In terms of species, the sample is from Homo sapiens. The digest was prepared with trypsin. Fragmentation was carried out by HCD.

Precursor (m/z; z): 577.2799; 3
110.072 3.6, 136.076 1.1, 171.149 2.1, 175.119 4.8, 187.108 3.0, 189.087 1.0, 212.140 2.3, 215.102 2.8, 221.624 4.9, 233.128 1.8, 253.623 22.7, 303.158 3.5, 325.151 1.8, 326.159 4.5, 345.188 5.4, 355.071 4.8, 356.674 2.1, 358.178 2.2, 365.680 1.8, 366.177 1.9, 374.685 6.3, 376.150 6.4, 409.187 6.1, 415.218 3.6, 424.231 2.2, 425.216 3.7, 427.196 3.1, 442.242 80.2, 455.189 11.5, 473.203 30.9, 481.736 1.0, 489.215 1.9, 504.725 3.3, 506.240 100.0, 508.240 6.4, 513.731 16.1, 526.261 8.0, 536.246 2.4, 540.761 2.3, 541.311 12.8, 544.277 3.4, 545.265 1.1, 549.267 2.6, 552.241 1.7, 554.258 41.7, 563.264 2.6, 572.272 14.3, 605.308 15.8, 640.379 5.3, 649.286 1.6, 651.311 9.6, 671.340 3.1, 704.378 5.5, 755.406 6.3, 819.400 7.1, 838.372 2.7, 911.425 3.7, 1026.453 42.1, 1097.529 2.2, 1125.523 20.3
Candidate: STEHVPPYDVVPSM[+15.9949]R
Certainty: 99%
PTMs: oxidation on M14; Calculated monoisotopic mass: 1728.8141 Da; Precursor error: +2.2 ppm; Source protein: Voltage-dependent L-type calcium channel subunit beta-1 (CACNB1, Q02641); Location: 216-230; Organism: Homo sapiens
Fragment annotation:
110.072 3.6 <imm H>, 136.076 1.1 <imm Y>, 171.149 2.1 <?>, 175.119 4.8 <y1>, 187.108 3.0 <DV-CO internal>, 189.087 1.0 <b2>, 212.140 2.3 <?>, 215.102 2.8 <DV internal>, 221.624 4.9 <y4-CH4SO(2+)>, 233.128 1.8 <?>, 253.623 22.7 <y4(2+)>, 303.158 3.5 <y5(2+)>, 325.151 1.8 <?>, 326.159 4.5 <b6(2+)>, 345.188 5.4 <y3-CH4SO>, 355.071 4.8 <?>, 356.674 2.1 <?>, 358.178 2.2 <PPY internal>, 365.680 1.8 <b7-H2O(2+)>, 366.177 1.9 <EHV internal>, 374.685 6.3 <b7(2+)>, 376.150 6.4 <PYD internal>, 409.187 6.1 <y3>, 415.218 3.6 <?>, 424.231 2.2 <?>, 425.216 3.7 <?>, 427.196 3.1 <a4>, 442.242 80.2 <y4-CH4SO>, 455.189 11.5 <b4>, 473.203 30.9 <PPYD internal>, 481.736 1.0 <?>, 489.215 1.9 <y4-NH3>, 504.725 3.3 <b9-H2O(2+)>, 506.240 100.0 <y4>, 508.240 6.4 <?>, 513.731 16.1 <b9(2+)>, 526.261 8.0 <a5>, 536.246 2.4 <b5-H2O>, 540.761 2.3 <?>, 541.311 12.8 <y5-CH4SO>, 544.277 3.4 <?>, 545.265 1.1 <?>, 549.267 2.6 <?>, 552.241 1.7 <?>, 554.258 41.7 <b5>, 563.264 2.6 <b10(2+)>, 572.272 14.3 <PPYDV internal>, 605.308 15.8 <y5>, 640.379 5.3 <y6-CH4SO>, 649.286 1.6 <?>, 651.311 9.6 <b6>, 671.340 3.1 <PPYDVV internal>, 704.378 5.5 <y6>, 755.406 6.3 <y7-CH4SO>, 819.400 7.1 <y7>, 838.372 2.7 <?>, 911.425 3.7 <b8>, 1026.453 42.1 <b9>, 1097.529 2.2 <a10>, 1125.523 20.3 <b10>